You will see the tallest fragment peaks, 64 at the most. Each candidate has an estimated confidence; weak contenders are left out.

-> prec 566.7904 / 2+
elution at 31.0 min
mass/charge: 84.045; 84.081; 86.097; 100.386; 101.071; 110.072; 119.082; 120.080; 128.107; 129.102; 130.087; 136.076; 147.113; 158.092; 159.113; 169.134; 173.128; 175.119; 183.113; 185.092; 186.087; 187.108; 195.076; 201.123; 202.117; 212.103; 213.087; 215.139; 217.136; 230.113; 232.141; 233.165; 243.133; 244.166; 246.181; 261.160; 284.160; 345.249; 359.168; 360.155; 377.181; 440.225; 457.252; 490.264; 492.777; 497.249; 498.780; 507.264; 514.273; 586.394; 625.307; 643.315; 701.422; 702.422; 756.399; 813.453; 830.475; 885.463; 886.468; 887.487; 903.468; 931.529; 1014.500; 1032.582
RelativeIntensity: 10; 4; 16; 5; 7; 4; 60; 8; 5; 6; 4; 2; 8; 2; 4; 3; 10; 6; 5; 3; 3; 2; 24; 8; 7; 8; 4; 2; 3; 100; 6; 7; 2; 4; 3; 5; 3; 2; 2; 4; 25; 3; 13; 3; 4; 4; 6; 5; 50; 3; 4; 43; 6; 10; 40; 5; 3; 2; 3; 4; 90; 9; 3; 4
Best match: TQFLEGPQGR
Assignment confidence: very high, 99%
Modifications: none | Calculated mass: 1131.5673 Da | Mass error: -0.9 ppm | Matched intensity: 68% | Bonds covered: 7 of 9 | Order taken from the database: T1-Q2, P7-Q8
Peak annotations:
E-H2O immonium	84.05
L/I immonium	86.10
Q immonium	101.07
F immonium	120.08
y1-NH3	158.09
y1	175.12
int(QG)	186.09
a2	202.12
b2-H2O	212.10
b2-NH3	213.09
int(LE-CO)	215.14
b2	230.11
y2	232.14
int(FL-CO)	233.17
int(LE)	243.13
int(FL)	261.16
b3-H2O	359.17
b3-NH3	360.16
b3	377.18
y4-NH3	440.23
y4	457.25
b4	490.26
y5-NH3	497.25
y9-H2O^2+	507.26
y5	514.27
y6-H2O	625.31
y6	643.32
y7	756.40
y8-H2O	885.46
y8	903.47
y9-NH3	1014.50

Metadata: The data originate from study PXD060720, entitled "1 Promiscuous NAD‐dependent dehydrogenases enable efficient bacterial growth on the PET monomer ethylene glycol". This one is from Paracoccus denitrificans SD1. The study asks which enzymes let Paracoccus denitrificans grow on the PET monomer ethylene glycol. Label-free whole-cell proteomics compared cells grown on ethylene glycol with cells grown on glyoxylate, and also profiled laboratory-evolved strains grown on ethylene glycol. Sample conditions: material: cells. Protease used: trypsin. Tandem mass spectra were obtained on Orbitrap Exploris 480 by means of HCD fragmentation.